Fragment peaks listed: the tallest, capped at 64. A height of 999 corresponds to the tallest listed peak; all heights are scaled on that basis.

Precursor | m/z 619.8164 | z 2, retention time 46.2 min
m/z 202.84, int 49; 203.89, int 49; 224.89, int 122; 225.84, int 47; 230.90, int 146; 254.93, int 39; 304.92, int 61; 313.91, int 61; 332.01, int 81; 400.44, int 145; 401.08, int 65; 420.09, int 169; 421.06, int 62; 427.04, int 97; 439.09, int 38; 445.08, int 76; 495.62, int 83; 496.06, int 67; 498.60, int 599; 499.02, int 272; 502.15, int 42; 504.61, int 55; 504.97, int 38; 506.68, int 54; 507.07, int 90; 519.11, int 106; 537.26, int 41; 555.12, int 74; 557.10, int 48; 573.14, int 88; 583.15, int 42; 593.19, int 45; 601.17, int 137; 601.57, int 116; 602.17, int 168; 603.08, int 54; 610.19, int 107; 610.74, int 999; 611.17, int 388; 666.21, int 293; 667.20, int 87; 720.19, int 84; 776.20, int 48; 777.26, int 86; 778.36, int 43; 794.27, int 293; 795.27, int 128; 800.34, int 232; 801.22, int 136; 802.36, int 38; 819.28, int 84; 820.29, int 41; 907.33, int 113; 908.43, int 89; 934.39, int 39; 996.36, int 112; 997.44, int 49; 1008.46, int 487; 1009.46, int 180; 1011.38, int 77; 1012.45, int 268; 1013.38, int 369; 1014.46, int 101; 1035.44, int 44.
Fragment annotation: 230.90 [b2]; 304.92 [y3]; 332.01 [b3]; 420.09 [y4]; 421.06 [y4 iso1]; 427.04 [b4-H2O]; 445.08 [b4]; 502.15 [y5-NH3]; 504.61 [y9++]; 519.11 [y5]; 555.12 [b5-H2O]; 573.14 [b5]; 610.74 [precursor-H2O++]; 666.21 [y6]; 667.20 [y6 iso1]; 720.19 [b6]; 776.20 [y7-H2O]; 777.26 [y7-NH3]; 778.36 [y7-NH3 iso1]; 794.27 [y7]; 795.27 [y7 iso1]; 819.28 [b7]; 820.29 [b7 iso1]; 907.33 [y8]; 934.39 [b8]; 1008.46 [y9]; 1009.46 [y9 iso1]; 1035.44 [b9]
Candidates: {"TETLQFVDTGK": "99%"}
PTMs: none; Formula: C54H87N13O20; Theoretical neutral mass: 1237.6190 Da; Precursor mass error: -0.6 ppm; Bond coverage: 8 of 10; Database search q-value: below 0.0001; Observed mass: 1237.618 Da; Residues whose order the peaks leave open: T1-E2, G10-K11

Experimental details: Sample origin: Rhizobium cf. leguminosarum. Experimental condition: material: whole cell lysate; treatment: sulfoquinovose. For digestion, trypsin was used. Instrument: LTQ Orbitrap Elite; fragmentation: CID. Fragment tolerance: 0.5 m/z.